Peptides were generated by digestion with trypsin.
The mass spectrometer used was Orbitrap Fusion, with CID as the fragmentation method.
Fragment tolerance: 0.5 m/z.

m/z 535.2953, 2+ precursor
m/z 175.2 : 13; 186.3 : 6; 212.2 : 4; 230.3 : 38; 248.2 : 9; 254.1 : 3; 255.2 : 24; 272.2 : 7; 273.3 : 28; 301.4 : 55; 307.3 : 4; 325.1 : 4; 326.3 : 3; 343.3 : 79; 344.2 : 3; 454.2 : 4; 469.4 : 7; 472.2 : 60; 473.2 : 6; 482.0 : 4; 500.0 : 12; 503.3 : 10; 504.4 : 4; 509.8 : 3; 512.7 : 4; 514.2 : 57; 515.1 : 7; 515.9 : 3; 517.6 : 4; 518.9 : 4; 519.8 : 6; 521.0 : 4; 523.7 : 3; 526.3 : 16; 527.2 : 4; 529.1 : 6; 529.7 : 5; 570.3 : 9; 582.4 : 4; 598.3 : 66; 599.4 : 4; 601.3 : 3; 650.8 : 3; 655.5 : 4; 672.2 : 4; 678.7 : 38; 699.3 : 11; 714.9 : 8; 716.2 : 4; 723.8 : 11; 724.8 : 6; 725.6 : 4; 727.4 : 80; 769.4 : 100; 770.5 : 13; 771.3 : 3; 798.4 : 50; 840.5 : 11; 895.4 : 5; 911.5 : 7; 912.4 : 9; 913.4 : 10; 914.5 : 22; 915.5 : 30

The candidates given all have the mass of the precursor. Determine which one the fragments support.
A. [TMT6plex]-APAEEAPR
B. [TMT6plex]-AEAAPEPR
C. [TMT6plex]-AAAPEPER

Option A: [TMT6plex]-APAEEAPR. Match counts for b and y ions: 13 for A, 6 for B and 4 for C.

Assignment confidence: confident, 99%
Peak assignments: y1 175.2 | y2-18 254.1 | y2-17 255.2 | y2 272.2 | a1 273.3 | y5^2 or b1 301.4 | y3 343.3 | y4-18 454.2 | b3 469.4 | y4 472.2 | y4+i 473.2 | precursor-18^2 526.3 | b4 598.3 | b4+i 599.4 | y5 601.3 | b5 727.4 | y7 769.4 | y7+i 770.5 | b6 798.4